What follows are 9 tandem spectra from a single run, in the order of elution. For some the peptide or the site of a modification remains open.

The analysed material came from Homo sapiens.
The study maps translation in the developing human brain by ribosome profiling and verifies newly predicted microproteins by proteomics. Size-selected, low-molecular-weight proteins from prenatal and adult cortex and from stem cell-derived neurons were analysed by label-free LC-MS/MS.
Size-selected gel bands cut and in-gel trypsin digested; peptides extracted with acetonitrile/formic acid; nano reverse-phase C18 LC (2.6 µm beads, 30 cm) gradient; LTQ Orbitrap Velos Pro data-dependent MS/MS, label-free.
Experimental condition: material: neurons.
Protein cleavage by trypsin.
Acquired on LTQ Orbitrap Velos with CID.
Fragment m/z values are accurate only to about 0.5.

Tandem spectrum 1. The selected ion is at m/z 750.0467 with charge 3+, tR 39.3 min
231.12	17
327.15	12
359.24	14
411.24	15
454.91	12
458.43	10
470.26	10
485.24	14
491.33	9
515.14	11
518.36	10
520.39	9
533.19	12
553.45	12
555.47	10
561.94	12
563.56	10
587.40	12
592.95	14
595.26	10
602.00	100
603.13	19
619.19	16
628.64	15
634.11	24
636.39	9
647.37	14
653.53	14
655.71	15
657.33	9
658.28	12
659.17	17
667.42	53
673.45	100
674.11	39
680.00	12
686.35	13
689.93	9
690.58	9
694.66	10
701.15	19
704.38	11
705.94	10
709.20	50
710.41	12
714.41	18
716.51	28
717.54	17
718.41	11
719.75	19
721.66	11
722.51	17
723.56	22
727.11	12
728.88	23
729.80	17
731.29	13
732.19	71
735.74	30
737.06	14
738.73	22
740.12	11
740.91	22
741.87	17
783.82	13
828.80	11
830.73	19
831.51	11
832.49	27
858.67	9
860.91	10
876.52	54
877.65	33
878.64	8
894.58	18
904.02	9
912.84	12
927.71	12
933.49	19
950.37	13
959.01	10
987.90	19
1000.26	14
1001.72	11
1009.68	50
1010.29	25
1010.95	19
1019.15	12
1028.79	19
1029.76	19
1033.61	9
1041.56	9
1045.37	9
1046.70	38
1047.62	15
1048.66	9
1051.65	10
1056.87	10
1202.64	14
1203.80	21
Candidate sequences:
1. TETQEKN[Deamidated]TLPTKETIEQEK [more likely than not]
2. TETQ[Deamidated]EKNTLPTKETIEQEK [less likely]
Positional isomers that this scan does not fully resolve.
Fragment ions for the leading candidate: b(2) 231.12, y(4) 533.19, y(9)²⁺ 553.45, y(10)²⁺ 602.00, y(17)³⁺ 673.45, y(12)²⁺ 709.20, y(14)²⁺ 830.73, b(7) 832.49, b(15)²⁺ 858.67, y(7) 876.52, y(7) isotope 877.65, b(8) 933.49, y(16)²⁺ 959.01, y(17)²⁺ 1009.68, b(9) 1046.70, b(9) isotope 1047.62, b(18)²⁺ 1051.65, y(10) 1202.64

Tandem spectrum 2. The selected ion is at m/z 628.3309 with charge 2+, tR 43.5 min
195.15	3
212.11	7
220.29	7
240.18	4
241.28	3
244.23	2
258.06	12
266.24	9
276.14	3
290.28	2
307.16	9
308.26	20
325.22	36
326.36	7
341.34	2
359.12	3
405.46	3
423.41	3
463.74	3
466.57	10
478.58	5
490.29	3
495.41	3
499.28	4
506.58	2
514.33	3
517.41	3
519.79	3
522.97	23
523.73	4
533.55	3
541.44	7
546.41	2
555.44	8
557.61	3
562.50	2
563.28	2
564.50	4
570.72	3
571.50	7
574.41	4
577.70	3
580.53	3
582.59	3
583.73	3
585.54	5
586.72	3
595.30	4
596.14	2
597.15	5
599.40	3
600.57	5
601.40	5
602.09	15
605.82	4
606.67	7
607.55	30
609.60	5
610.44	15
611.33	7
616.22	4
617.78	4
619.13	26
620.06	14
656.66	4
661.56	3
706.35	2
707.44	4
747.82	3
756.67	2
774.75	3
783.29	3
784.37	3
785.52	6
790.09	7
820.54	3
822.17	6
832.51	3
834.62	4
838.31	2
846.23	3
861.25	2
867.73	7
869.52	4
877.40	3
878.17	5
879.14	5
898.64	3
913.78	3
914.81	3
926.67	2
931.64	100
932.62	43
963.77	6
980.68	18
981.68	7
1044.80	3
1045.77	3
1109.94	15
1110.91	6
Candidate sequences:
1. NPLPSKETIEQ [almost certain]
Modified residues: none | Formula: C54H90N14O20 | Precursor mass error: +1.3 ppm | Matched intensity: 42% | Bond coverage: 6 of 10 | Stretches of unproven order: N1-P2, S5-E7, T8-I9
Fragment ions: b(2)-NH3 195.15, y(2) 276.14, b(3)-H2O 307.16, b(3)-NH3 308.26, b(3) 325.22, b(4)-NH3 405.46, y(8)²⁺ 466.57, y(4) 490.29, y(9)²⁺ 522.97, y(7) 834.62, y(8) 931.64, y(8) isotope 932.62, b(9) 980.68, b(9) isotope 981.68, b(10) 1109.94, b(10) isotope 1110.91

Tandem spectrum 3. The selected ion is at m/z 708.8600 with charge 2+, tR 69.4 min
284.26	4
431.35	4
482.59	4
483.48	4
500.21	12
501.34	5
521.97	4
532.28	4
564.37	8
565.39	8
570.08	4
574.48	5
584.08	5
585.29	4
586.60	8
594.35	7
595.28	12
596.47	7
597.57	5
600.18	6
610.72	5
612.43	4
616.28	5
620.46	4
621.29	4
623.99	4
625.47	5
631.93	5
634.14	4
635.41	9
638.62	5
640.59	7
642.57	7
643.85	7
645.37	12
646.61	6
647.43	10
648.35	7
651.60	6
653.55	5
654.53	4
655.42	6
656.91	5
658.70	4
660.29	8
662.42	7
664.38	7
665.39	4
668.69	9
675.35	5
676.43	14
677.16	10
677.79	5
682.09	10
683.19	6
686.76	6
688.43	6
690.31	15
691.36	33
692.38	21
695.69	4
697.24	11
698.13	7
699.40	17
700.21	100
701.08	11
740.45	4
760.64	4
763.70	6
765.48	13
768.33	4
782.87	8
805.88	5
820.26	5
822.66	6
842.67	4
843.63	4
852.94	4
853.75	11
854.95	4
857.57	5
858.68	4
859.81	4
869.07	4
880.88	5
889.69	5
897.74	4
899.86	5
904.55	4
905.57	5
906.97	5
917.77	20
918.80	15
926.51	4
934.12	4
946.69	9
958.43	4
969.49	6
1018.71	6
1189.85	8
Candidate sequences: unassigned

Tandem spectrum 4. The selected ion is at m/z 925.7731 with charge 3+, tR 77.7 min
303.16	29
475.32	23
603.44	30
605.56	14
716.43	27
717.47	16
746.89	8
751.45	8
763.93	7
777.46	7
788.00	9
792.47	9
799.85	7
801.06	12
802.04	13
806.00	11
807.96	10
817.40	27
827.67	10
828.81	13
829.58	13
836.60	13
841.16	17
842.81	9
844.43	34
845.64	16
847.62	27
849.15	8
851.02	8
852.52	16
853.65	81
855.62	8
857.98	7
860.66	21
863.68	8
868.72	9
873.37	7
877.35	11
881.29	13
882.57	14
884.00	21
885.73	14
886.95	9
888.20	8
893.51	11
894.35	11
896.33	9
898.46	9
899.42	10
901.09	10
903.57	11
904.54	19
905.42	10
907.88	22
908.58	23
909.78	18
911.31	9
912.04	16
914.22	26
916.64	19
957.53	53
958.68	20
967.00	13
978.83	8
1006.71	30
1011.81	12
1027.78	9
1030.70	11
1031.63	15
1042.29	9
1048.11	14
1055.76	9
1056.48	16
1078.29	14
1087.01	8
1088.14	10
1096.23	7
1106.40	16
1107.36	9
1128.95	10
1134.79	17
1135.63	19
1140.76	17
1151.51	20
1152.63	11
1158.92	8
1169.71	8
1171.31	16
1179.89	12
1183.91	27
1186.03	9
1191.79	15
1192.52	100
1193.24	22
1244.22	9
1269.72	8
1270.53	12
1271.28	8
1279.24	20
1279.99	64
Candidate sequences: none found

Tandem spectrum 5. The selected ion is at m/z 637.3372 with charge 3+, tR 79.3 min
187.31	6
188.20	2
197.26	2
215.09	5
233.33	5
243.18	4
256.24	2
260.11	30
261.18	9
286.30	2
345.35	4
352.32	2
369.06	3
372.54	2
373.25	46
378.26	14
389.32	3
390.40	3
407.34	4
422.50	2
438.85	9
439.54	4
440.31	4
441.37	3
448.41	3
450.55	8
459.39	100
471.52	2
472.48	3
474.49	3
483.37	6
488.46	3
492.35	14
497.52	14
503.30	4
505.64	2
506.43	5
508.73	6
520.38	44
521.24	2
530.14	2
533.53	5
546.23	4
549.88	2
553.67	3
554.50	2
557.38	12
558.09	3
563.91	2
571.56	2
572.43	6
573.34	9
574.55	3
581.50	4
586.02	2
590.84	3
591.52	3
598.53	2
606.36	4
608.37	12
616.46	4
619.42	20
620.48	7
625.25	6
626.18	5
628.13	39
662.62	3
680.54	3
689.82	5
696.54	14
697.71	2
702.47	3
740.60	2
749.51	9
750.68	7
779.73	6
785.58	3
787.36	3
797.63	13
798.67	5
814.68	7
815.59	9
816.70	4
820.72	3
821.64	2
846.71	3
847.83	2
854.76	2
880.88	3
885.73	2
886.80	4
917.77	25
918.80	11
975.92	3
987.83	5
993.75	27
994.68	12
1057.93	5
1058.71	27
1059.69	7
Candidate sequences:
1. KEDPLLTPVPASENPFR [highly likely]
Modified residues: none | Formula: C86H136N22O27 | Precursor mass error: -2.5 ppm | Matched intensity: 34% | Bond coverage: 5 of 16 | Stretches of unproven order: K1-D3, P4-L6, P8-V9, P10-A11, S12-R17
Fragment ions: a(3) 345.35, b(3) 373.25, b(8)-H2O²⁺ 438.85, y(8)²⁺ 459.39, b(9)²⁺ 497.52, y(10)²⁺ 557.38, b(11)²⁺ 581.50, b(6) 696.54, b(6) isotope 697.71, y(6) 749.51, b(7) 797.63, b(7) isotope 798.67, b(9) 993.75, b(9) isotope 994.68

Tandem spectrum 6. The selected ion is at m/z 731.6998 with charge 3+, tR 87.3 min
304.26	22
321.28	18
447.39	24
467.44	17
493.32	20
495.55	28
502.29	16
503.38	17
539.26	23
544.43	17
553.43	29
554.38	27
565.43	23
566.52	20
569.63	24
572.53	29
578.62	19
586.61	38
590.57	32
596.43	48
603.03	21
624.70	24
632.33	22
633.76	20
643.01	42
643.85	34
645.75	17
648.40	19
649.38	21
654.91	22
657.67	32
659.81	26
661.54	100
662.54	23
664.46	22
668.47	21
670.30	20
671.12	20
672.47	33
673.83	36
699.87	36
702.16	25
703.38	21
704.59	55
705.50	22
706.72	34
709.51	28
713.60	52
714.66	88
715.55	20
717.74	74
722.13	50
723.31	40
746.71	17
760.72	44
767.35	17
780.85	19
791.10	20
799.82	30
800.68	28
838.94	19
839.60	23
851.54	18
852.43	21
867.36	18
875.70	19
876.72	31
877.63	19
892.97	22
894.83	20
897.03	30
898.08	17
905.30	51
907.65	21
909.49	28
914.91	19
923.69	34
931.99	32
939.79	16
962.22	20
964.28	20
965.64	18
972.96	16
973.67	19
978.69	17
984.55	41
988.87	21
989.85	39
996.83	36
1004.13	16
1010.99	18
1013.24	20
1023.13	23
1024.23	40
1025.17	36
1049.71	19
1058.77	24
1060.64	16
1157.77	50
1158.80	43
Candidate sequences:
1. LLSAPNPDDPLANDVAEQWK [highly likely]
Modified residues: none | Formula: C97H149N25O33 | Precursor mass error: +1.2 ppm | Matched intensity: 23% | Bond coverage: 11 of 19 | Stretches of unproven order: L1-A4, P5-N6, P7-D9, P10-L11, Q18-W19
Fragment ions: y(4)-H2O 572.53, y(4) 590.57, b(6) 596.43, b(12)²⁺ 603.03, y(5) 661.54, y(5) isotope 662.54, b(14)²⁺ 717.74, y(6) 760.72, b(15)²⁺ 767.35, y(14)²⁺ 799.82, b(17)²⁺ 867.36, y(7) 875.70, y(16)²⁺ 905.30, b(9) 923.69, y(8) 989.85, b(19)²⁺ 1024.23, y(9) 1060.64

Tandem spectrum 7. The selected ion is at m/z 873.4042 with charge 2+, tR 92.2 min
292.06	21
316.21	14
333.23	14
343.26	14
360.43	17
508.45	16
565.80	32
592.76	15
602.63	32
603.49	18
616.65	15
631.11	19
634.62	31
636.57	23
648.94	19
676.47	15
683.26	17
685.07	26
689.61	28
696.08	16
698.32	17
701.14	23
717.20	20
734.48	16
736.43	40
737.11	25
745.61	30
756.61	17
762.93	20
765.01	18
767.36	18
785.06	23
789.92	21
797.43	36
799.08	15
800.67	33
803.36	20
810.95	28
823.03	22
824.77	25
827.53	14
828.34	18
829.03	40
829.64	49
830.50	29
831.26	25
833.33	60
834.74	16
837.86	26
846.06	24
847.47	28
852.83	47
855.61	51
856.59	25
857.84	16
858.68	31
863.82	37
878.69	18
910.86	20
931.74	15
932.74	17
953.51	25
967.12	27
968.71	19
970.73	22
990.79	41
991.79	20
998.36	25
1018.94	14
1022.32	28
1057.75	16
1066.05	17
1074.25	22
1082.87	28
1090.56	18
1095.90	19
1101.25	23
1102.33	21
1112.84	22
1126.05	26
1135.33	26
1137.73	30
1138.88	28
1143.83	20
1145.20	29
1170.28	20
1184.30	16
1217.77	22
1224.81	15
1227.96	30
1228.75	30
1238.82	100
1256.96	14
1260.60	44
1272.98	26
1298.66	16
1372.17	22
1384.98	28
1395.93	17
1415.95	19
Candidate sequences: no confident match

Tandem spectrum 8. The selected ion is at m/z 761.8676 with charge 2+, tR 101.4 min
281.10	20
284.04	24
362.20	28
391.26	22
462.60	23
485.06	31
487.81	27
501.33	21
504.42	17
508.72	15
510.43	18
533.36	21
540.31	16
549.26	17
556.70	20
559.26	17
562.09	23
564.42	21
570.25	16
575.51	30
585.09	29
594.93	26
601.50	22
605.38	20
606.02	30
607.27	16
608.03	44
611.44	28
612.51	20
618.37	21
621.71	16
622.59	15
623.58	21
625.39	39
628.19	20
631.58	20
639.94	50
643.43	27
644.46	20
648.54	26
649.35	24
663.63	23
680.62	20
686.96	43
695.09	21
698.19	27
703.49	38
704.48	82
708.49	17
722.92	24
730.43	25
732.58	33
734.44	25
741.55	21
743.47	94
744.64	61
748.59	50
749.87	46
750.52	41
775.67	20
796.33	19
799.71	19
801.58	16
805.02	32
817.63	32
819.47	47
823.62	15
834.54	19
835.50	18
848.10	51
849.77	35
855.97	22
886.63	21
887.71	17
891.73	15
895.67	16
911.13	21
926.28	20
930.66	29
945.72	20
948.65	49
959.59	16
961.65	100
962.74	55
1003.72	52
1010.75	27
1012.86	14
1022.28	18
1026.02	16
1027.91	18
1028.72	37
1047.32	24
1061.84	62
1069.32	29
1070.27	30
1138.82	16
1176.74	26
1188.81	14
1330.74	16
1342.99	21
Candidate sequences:
1. TAFDEAIAELDTLN [about even]
Fragment ions: y(4) 462.60, b(5) 564.42, y(5) 575.51, y(6) 704.48, b(7)-H2O 730.43, b(7) 748.59, y(7) 775.67, b(8)-H2O 801.58, b(8) 819.47, b(9)-H2O 930.66, b(9) 948.65, y(9) 959.59, b(10) 1061.84, b(11) 1176.74

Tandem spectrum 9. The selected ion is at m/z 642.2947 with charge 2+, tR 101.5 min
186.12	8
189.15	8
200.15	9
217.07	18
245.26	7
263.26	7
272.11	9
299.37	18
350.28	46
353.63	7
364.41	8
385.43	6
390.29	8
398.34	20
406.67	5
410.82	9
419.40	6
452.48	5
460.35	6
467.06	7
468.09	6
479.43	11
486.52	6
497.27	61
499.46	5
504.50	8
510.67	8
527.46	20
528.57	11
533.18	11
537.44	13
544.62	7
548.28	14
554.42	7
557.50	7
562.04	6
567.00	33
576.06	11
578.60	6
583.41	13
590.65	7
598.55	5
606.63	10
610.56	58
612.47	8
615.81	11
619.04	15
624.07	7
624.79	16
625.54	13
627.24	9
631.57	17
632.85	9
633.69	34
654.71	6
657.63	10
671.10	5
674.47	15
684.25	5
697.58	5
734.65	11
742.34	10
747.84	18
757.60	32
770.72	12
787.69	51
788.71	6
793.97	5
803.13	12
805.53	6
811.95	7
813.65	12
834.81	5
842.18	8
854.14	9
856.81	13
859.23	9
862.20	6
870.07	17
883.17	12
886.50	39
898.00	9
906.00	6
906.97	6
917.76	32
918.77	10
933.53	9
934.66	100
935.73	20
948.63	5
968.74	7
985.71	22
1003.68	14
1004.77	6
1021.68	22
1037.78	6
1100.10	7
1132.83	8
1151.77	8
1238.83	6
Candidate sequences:
1. ANLVEM[Oxidation]LFSED [almost certain]
Modified residues: oxidation on M6 | Formula: C55H86N12O21S | Precursor mass error: -0.2 ppm | Matched intensity: 45% | Bond coverage: 8 of 10 | Stretches of unproven order: A1-N2, E10-D11
Fragment ions: b(2) 186.12, y(2)-H2O 245.26, y(2) 263.26, b(3) 299.37, y(3) 350.28, b(4) 398.34, y(4) 497.27, a(5) 499.46, b(5) 527.46, y(5) 610.56, parent-H2O²⁺ 633.69, b(6) 674.47, y(6) 757.60, b(7) 787.69, b(7) isotope 788.71, y(7) 886.50, b(8) 934.66, b(8) isotope 935.73, y(8) 985.71, b(9)-H2O 1003.68, b(9) 1021.68, b(10)-H2O 1132.83